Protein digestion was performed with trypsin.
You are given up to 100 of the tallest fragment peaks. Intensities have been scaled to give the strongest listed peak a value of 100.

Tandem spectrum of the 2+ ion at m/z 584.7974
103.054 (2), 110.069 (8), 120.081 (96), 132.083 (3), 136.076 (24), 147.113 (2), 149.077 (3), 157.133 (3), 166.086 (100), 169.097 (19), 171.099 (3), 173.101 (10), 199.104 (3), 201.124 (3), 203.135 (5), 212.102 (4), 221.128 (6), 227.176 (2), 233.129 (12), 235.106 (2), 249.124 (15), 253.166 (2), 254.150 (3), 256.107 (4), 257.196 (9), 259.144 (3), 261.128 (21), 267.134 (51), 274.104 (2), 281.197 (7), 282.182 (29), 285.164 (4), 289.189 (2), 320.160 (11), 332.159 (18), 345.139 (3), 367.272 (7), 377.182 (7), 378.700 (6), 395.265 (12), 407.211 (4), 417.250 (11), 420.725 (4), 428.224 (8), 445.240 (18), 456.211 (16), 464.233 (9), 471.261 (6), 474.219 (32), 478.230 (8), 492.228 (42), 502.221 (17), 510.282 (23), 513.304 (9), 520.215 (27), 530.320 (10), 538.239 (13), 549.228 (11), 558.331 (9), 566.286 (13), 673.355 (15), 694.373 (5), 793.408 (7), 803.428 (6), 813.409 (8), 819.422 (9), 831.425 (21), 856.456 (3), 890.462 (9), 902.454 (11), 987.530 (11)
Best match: YPALLDTGATF
Chance of being right: 0.99
Elemental formula: C55H81N11O17 | Monoisotopic mass: 1167.5812 Da | Precursor error: -0.8 ppm | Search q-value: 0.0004 | Neutral mass: 1167.580 Da
Fragment annotation: y1 = 166.086 | y2 = 267.134 | b2 = 261.128 | b3 = 332.159 | b4 = 445.240 | b5 = 558.331 | b6 = 673.355 | b8 = 831.425 | b9 = 902.454 | y2-H2O = 249.124 | y3-H2O = 320.160 | y4-H2O = 377.182 | y5-H2O = 478.230 | y8-H2O = 819.422 | y9-H2O = 890.462 | y10-H2O = 987.530 | b8-H2O = 813.409 | a2 = 233.129 | a4 = 417.250 | a8 = 803.428 | PA internal = 169.097 | LL internal = 227.176 | DTG internal = 274.104 | PAL internal = 282.182 | DTGA internal = 345.139 | PALL internal = 395.265 | imm. F = 120.081 | imm. Y = 136.076